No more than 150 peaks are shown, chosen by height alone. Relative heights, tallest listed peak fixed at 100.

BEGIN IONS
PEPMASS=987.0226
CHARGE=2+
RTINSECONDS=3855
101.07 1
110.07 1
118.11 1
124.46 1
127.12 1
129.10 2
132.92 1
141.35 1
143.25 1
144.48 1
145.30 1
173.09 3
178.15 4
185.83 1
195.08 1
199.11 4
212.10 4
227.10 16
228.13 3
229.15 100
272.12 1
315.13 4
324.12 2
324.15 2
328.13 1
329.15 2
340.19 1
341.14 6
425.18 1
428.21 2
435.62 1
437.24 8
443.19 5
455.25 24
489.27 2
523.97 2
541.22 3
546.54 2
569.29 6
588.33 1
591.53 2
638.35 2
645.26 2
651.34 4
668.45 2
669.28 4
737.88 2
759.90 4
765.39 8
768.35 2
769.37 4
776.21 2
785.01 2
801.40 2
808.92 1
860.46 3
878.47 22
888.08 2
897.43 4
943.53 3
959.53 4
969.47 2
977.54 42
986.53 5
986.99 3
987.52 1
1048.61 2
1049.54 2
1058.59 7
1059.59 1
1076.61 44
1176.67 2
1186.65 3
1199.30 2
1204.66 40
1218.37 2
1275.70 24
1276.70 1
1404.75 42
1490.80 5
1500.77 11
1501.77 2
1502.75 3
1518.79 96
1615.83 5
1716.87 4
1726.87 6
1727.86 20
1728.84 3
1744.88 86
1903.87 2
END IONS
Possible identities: {"ETVAIHNIVVQAENPEPL": "99%"}
Chemical formula: C87H141N23O29 | Cleavages seen: 11 of 17 | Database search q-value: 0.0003 | Source protein: Cadherin-17 (CDH17, A6H7H6) | Protein positions: 522-539 | Neutral mass: 1972.031 Da | Order taken from the database: E1-H6, P17-L18
What each peak is:
* 101.07 = imm(Q)
* 110.07 = imm(H)
* 199.11 = int(PE-CO)
* 212.10 = int(NP)
* 227.10 = int(PE)
* 228.13 = int(NI)
* 229.15 = y2
* 315.13 = int(AEN)
* 324.15 = int(PEP)
* 329.15 = int(QAE)
* 340.19 = y3-H2O
* 341.14 = int(ENP)
* 428.21 = int(VQAE)
* 437.24 = y4-H2O
* 443.19 = int(QAEN)
* 455.25 = y4
* 489.27 = b9 2+
* 569.29 = y5
* 638.35 = b12 2+
* 651.34 = b6
* 759.90 = b14 2+
* 765.39 = b7
* 769.37 = y7
* 860.46 = b8-H2O
* 878.47 = b8
* 897.43 = y8
* 959.53 = b9-H2O
* 977.54 = b9
* 1048.61 = a10
* 1058.59 = b10-H2O
* 1059.59 = b10-H2O iso1
* 1076.61 = b10
* 1176.67 = a11
* 1186.65 = b11-H2O
* 1204.66 = b11
* 1275.70 = b12
* 1276.70 = b12 iso1
* 1404.75 = b13
* 1500.77 = b14-H2O
* 1501.77 = b14-H2O iso1
* 1518.79 = b14
* 1615.83 = b15
* 1726.87 = b16-H2O
* 1727.86 = b16-NH3
* 1744.88 = b16

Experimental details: Origin (species): Bos taurus. There was no protease digestion in this experiment.